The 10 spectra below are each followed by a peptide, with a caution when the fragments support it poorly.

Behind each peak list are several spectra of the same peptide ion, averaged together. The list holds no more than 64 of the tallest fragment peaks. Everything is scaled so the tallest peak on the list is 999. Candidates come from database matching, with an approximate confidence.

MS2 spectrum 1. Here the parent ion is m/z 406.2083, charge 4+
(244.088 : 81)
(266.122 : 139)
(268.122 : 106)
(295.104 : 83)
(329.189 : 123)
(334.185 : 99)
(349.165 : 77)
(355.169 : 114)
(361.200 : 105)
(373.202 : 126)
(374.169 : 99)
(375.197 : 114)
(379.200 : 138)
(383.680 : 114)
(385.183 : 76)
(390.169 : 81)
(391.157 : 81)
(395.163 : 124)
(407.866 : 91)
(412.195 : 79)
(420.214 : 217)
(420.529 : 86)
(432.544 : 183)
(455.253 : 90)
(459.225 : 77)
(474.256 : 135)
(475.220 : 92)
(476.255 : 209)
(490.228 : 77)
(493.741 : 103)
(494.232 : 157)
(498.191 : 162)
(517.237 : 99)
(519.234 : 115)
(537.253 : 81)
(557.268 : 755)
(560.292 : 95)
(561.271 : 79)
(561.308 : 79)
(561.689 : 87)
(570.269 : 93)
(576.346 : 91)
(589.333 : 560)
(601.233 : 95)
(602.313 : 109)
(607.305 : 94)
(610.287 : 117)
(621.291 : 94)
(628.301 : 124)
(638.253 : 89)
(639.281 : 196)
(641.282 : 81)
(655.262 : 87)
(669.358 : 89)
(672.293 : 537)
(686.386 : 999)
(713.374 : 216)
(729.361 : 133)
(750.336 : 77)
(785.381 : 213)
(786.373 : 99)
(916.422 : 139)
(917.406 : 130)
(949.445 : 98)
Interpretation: VVEHQIMLDHSTGR
Probability: 90%
Peak labels: 379.200 = int(HQI), 395.163 = int(EHQ), 420.214 = y4, 475.220 = y12^3+, 494.232 = int(VEHQ), 557.268 = y5, 570.269 = y10-H2O^2+, 639.281 = y11-NH3^2+, 655.262 = y6-NH3, 672.293 = y6, 785.381 = y7, 786.373 = y7 isotope, 916.422 = y8

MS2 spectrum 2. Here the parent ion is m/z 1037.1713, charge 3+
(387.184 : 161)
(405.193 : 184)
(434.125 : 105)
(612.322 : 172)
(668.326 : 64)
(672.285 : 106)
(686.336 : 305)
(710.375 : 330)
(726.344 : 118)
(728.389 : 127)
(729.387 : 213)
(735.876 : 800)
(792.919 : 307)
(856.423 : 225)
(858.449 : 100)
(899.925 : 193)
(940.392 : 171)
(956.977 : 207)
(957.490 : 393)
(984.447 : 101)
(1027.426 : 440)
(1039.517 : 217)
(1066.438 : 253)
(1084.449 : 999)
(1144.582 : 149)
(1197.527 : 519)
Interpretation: VAAATGGTVQTSVNNVIN[Deamidated]DVLGSC[Carbamidomethyl]EVFEEK
Probability: 80%
Peak labels: 387.184 = y3-H2O, 405.193 = y3, 434.125 = int(GSC[Carbamidomethyl]E), 710.375 = b9-H2O, 728.389 = b9, 940.392 = y7, 957.490 = b11, 1027.426 = y8, 1066.438 = y9-H2O, 1084.449 = y9, 1197.527 = y10

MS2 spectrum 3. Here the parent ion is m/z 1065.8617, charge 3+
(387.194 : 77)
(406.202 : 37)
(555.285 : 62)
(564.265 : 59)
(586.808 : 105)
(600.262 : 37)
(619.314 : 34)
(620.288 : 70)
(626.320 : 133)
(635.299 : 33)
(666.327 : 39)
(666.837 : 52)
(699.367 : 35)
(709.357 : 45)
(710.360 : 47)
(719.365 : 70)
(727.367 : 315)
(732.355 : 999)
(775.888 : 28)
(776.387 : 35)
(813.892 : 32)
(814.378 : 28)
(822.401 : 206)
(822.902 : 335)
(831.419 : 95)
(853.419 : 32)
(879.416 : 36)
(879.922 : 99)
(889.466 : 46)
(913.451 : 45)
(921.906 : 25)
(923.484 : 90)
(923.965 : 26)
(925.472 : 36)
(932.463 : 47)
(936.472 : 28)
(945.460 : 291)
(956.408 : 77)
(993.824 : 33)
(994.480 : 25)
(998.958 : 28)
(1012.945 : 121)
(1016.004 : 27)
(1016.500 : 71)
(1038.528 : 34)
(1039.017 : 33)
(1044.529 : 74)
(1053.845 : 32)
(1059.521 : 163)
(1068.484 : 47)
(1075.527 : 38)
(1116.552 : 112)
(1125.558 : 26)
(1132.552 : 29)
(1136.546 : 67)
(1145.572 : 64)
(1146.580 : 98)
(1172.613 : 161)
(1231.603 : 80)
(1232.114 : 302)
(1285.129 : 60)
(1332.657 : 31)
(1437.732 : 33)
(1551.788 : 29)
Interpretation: TVWPAATPVGGGTQ[Deamidated]LN[Deamidated]PGGTWTVNVPAGTSSGR
Probability: 98%
Peak labels: 387.194 = b3, 406.202 = y4, 555.285 = b5, 564.265 = y6, 600.262 = int(PGGTWT), 626.320 = b6, 635.299 = y7, 666.327 = y13^2+, 666.837 = y13^2+ isotope, 699.367 = a7, 709.357 = b7-H2O, 727.367 = b7, 732.355 = y8, 813.892 = y17-NH3^2+, 822.401 = y17^2+, 822.902 = y17^2+ isotope, 831.419 = y9, 879.922 = y18^2+, 923.484 = b9, 945.460 = y10, 1044.529 = y11, 1145.572 = y12, 1437.732 = b15

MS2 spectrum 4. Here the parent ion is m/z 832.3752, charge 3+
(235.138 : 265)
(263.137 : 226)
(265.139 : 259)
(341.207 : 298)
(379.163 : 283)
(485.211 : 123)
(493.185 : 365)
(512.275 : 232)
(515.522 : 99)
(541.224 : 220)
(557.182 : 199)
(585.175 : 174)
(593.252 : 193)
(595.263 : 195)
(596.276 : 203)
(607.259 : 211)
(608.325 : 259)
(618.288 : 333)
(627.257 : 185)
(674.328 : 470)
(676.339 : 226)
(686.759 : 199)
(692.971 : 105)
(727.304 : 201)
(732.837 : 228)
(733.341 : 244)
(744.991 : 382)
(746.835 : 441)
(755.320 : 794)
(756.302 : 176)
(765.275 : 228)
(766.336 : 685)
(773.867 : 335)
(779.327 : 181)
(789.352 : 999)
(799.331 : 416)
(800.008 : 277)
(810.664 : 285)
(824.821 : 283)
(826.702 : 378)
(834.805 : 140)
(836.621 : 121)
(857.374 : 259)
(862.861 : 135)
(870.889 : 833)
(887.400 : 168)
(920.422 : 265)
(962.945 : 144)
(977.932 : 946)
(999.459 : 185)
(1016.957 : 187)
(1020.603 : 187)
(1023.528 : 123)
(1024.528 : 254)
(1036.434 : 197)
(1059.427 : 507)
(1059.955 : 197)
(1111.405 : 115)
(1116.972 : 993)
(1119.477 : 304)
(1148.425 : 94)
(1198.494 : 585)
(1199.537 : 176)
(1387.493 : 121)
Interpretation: VYDYDVYN[Deamidated]DLGDPDKNPAHQR
Probability: 80%
Other candidates: VYDYDVYNDLGDPDKN[Deamidated]PAHQR (10%)
Same sequence; the site is what is uncertain.
Peak labels (top candidate): 235.138 = a2, 263.137 = b2, 493.185 = int(DYDV), 541.224 = b4, 557.182 = int(YDYD), 608.325 = y5, 674.328 = y12^2+, 744.991 = y19^3+, 755.320 = b6, 789.352 = y14^2+, 799.331 = y20^3+, 826.702 = precursor-NH3^3+, 870.889 = y15^2+, 920.422 = y16^2+, 977.932 = y17^2+, 1059.427 = y18^2+, 1116.972 = y19^2+, 1148.425 = b9, 1198.494 = y20^2+

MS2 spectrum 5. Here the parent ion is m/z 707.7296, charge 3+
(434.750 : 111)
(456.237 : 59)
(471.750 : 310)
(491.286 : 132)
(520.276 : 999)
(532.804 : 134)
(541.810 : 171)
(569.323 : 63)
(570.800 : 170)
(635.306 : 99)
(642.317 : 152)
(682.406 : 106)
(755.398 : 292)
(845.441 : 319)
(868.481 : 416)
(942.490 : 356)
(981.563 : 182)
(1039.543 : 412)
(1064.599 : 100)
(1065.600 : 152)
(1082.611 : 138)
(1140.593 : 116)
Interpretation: WPSTAVILITPPPIYEPAR
Probability: 90%
Peak labels: 456.237 = int(PSTAV), 471.750 = y8^2+, 520.276 = y9^2+, 569.323 = int(PSTAVI), 570.800 = y10^2+, 635.306 = y5, 642.317 = b6, 755.398 = b7, 845.441 = y7, 868.481 = b8, 942.490 = y8, 981.563 = b9, 1039.543 = y9, 1064.599 = b10-H2O, 1082.611 = b10, 1140.593 = y10

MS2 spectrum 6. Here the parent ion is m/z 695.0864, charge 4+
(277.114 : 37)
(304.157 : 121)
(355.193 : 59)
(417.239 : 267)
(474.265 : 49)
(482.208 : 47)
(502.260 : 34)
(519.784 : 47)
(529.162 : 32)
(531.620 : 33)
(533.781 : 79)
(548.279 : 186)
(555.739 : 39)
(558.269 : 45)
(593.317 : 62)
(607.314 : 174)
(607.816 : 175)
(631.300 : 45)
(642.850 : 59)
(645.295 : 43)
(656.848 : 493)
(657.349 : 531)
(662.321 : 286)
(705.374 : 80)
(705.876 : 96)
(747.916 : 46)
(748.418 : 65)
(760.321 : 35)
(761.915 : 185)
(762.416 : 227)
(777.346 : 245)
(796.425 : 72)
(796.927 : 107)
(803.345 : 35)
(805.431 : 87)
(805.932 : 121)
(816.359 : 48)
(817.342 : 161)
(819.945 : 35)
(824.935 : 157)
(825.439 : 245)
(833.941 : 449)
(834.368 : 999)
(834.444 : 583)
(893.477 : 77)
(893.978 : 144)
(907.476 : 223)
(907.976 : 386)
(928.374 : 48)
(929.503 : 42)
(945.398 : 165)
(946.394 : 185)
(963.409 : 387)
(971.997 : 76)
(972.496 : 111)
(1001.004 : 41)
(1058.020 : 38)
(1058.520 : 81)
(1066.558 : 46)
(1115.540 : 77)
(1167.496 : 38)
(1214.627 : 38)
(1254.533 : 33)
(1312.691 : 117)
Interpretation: [Acetyl]-VGYN[Deamidated]PDKIHFVPISGFEGDNMIER
Probability: 80%
Other candidates: VGYN[Deamidated]PDK[Acetyl]IHFVPISGFEGDNMIER (20%)
Same sequence; the site is what is uncertain.
Peak labels (top candidate): 277.114 = int(FE), 304.157 = y2, 355.193 = int(PISG), 417.239 = y3, 482.208 = y8^2+, 502.260 = int(PISGF), 548.279 = y4, 555.739 = y9^2+, 607.816 = b10^2+, 645.295 = y5-NH3, 657.349 = b11^2+, 662.321 = y5, 705.876 = b12^2+, 760.321 = y6-NH3, 762.416 = b13^2+, 777.346 = y6, 796.927 = b14-H2O^2+, 805.932 = b14^2+, 816.359 = y7-H2O, 817.342 = b7, 825.439 = b15-H2O^2+, 834.368 = y7, 834.444 = b15^2+, 907.976 = b16^2+, 945.398 = y8-H2O, 946.394 = y8-NH3, 963.409 = y8, 971.997 = y17-H2O^2+, 972.496 = b17^2+, 1001.004 = b18^2+, 1058.520 = b19^2+, 1115.540 = b20^2+, 1167.496 = y10, 1214.627 = b10, 1254.533 = y11

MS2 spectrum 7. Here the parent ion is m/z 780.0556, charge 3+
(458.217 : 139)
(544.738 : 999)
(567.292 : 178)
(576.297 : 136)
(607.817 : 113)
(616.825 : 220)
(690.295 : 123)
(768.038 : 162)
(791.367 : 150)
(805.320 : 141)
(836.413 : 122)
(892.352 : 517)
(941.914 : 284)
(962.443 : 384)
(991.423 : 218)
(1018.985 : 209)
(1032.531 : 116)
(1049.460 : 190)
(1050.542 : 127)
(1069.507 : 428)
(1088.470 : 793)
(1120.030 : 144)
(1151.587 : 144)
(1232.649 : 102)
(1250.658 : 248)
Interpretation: VTTIGNIVHESVPVSDDEANNK
Probability: 90%
Peak labels: 544.738 = y10^2+, 567.292 = b11-H2O^2+, 576.297 = b11^2+, 616.825 = b12-H2O^2+, 690.295 = y6, 805.320 = y7, 892.352 = y8, 962.443 = y18^2+, 991.423 = y9, 1018.985 = y19^2+, 1069.507 = y20^2+, 1088.470 = y10, 1120.030 = y21^2+, 1151.587 = b11, 1232.649 = b12-H2O, 1250.658 = b12

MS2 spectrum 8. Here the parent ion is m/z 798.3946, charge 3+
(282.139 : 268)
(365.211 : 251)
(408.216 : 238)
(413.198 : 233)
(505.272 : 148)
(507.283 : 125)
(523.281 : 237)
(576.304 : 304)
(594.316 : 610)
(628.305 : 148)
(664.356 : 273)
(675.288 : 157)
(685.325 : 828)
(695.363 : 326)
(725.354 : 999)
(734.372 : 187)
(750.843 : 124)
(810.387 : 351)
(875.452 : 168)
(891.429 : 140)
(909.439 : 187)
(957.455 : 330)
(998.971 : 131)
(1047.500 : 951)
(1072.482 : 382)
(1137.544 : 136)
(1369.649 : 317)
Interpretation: [Acetyl]-VSAPPAVGTAMPSLDFDTSVFNK
Probability: 99%
Peak labels: 282.139 = b3-H2O, 365.211 = int(PPAV), 408.216 = y3, 413.198 = int(PSLD), 507.283 = y4, 523.281 = int(PPAVGT), 576.304 = y5-H2O, 594.316 = y5, 664.356 = b7, 675.288 = int(PSLDFD), 685.325 = y12^2+, 695.363 = y6, 750.843 = y13^2+, 810.387 = y7, 875.452 = b10-H2O, 957.455 = y8, 998.971 = y19^2+, 1047.500 = y20^2+, 1072.482 = y9, 1369.649 = y12

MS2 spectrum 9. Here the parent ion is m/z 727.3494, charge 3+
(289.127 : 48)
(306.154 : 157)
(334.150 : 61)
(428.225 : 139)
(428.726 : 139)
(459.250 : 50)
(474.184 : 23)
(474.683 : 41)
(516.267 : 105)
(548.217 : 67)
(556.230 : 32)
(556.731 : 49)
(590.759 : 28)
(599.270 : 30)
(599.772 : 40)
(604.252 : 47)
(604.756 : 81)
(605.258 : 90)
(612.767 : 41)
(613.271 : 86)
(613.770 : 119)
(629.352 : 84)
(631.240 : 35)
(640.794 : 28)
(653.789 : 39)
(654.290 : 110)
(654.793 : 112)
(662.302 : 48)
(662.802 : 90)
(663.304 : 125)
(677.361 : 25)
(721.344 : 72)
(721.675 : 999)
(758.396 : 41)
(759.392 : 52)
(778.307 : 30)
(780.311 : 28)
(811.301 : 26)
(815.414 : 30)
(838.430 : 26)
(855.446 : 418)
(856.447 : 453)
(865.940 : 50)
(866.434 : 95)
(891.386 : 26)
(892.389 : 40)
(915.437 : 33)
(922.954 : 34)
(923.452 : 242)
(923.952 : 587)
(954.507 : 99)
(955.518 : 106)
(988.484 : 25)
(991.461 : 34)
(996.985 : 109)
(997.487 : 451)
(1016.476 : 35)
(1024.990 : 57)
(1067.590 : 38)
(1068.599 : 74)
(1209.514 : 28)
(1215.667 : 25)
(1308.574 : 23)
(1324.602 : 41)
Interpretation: WFDTN[Deamidated]YHFIVPELGPN[Deamidated]TK
Probability: 99%
Peak labels: 428.726 = y8^2+, 474.184 = b7-H2O^2+, 474.683 = b7-NH3^2+, 548.217 = b8-NH3^2+, 556.731 = b8^2+, 604.756 = b9-NH3^2+, 605.258 = b9-NH3^2+ isotope, 613.271 = b9^2+, 613.770 = b9^2+ isotope, 654.290 = b10-NH3^2+, 654.793 = b10-NH3^2+ isotope, 662.802 = b10^2+, 663.304 = b10^2+ isotope, 721.344 = precursor-H2O^3+, 721.675 = precursor-NH3^3+, 758.396 = y13^2+, 759.392 = y7, 811.301 = b6-NH3, 838.430 = y8-H2O, 856.447 = y8, 866.434 = y15^2+, 915.437 = y16-NH3^2+, 923.952 = y16^2+, 955.518 = y9, 988.484 = y17-H2O^2+, 997.487 = y17^2+, 1068.599 = y10, 1215.667 = y11, 1324.602 = b10

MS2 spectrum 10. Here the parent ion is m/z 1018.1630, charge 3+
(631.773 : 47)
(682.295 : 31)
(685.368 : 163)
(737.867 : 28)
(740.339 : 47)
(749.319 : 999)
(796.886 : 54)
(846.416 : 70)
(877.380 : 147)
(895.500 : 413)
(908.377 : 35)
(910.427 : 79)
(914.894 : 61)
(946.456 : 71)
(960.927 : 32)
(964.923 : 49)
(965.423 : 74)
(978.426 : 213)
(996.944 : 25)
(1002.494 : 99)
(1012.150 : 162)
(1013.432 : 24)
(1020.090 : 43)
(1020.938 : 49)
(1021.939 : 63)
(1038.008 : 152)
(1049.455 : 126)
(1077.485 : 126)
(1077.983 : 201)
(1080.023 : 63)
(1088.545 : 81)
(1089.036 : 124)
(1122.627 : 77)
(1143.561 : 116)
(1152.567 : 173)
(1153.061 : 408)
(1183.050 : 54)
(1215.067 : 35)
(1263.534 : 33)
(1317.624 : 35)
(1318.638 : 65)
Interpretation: WTEPGQEIDVHSVIVEALATQPN[Deamidated]DSTSK
Probability: 60%
Peak labels: 749.319 = y7, 877.380 = y8, 910.427 = b16^2+, 978.426 = y9, 1002.494 = b18^2+, 1012.150 = precursor-H2O^3+, 1038.008 = b19^2+, 1049.455 = y10, 1080.023 = b20-NH3^2+, 1088.545 = b20^2+, 1089.036 = b20^2+ isotope, 1143.561 = b21-H2O^2+, 1152.567 = b21^2+, 1153.061 = b21^2+ isotope, 1318.638 = y25^2+

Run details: organism=Zea mays. Fragmented using CID.